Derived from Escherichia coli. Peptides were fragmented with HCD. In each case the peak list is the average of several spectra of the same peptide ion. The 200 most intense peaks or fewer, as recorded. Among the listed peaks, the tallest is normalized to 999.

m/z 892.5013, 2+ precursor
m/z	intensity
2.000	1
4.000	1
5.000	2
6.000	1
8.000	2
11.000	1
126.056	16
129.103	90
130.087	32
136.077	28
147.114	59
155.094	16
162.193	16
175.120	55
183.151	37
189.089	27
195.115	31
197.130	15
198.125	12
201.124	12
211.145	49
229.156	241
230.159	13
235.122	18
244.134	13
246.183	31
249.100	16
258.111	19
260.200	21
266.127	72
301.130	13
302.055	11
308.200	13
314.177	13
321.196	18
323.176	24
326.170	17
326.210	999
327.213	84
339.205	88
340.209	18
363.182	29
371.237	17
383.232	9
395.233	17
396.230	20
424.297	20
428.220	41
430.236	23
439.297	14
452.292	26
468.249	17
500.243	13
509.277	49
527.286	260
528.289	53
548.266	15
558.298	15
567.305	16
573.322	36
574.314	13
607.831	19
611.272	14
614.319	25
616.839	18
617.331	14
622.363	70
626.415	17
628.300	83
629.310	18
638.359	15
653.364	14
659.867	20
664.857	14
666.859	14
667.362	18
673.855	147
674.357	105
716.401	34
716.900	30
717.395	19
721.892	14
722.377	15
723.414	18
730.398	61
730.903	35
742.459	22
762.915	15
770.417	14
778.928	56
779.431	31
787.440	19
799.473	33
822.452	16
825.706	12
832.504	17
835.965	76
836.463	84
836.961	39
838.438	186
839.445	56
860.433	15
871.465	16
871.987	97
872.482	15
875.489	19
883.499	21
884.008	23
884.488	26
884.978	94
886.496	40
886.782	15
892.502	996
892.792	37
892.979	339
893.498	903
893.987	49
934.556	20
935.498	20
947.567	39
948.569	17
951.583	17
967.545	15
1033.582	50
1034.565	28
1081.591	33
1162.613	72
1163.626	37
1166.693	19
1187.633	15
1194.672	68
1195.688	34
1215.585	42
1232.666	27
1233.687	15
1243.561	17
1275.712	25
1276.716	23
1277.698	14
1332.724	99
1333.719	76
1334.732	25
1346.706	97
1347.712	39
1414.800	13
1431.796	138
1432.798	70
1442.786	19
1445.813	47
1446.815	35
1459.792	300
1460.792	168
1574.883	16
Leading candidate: LPQLGIEFSGPGAKELK [99%]
Molecular formula: C82H134N20O24
Explained intensity: 28%
Backbone bonds with an ion: 12 of 16
Protein: Stringent starvation protein A (sspA, P0ACA3)
Residues: 168-184
Stretches of unproven order: P11-E15
Ion assignments: y_1-18 at 129.103; y_1-17 at 130.087; y_1 at 147.114; a_2 at 183.151; b_2 at 211.145; y_2 at 260.200; b_3-18 at 321.196; b_3 at 339.205; b_3 M+1 at 340.209; y_3-18 at 371.237; a_4 at 424.297; b_4 at 452.292; y_12^2+ at 638.359; y_13^2+ at 666.859; y_13^2+ M+1 at 667.362; y_14^2+ at 723.414; y_7 at 742.459; b_15^2+ at 762.915; y_15-17^2+ at 778.928; y_15-17^2+ M+1 at 779.431; y_15^2+ at 787.440; y_8 at 799.473; y_16^2+ at 835.965; y_16^2+ M+1 at 836.463; y_16^2+ M+2 at 836.961; precursor-18^2+ at 883.499; precursor-18^2+ M+1 at 884.008; y_9 at 886.496; precursor^2+ at 892.502; b_9-18 at 967.545; y_10 at 1033.582; y_11 at 1162.613; y_11 M+1 at 1163.626; y_12 at 1275.712; y_12 M+1 at 1276.716; y_12 M+2 at 1277.698; y_13 at 1332.724; y_13 M+1 at 1333.719; y_13 M+2 at 1334.732; y_14 at 1445.813; y_14 M+1 at 1446.815